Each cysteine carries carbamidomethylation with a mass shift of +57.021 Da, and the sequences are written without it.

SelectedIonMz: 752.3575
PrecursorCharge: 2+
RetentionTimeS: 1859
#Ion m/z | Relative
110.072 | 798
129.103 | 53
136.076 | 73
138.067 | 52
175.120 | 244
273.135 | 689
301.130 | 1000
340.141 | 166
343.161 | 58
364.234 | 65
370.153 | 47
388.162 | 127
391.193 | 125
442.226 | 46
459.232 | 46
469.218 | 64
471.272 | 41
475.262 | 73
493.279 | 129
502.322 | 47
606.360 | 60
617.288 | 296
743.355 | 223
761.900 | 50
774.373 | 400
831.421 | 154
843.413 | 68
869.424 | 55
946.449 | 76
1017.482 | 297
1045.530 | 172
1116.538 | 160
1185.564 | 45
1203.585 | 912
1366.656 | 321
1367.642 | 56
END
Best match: HYSVADTIPESER
Estimated confidence: confident
Runners-up: none found
Chemical formula: C64H98N18O24
Monoisotopic mass: 1502.7001 Da
Error: +0.2 ppm
Share of listed intensity explained: 76%
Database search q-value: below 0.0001
Protein: TonB family protein (MXAN_5755, Q1D0D1)
Organism: Myxococcus xanthus
Labelled peaks: immonium H = 110.072, immonium Y = 136.076, y1 = 175.120, a2 = 273.135, b2 = 301.130, b3-H2O = 370.153, b3 = 388.162, y3 = 391.193, b4-H2O = 469.218, y5 = 617.288, parent-H2O++ = 743.355, y7 = 831.421, b8-H2O = 869.424, y8 = 946.449, y9 = 1017.482, y11-H2O = 1185.564, y11 = 1203.585, y12 = 1366.656

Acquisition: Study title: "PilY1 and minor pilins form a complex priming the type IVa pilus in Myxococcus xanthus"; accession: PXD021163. Origin (species): Myxococcus xanthus DK 1622. Experimental condition: strain: DK1622 derivative. The sample was digested using trypsin. MS/MS acquired on Q Exactive.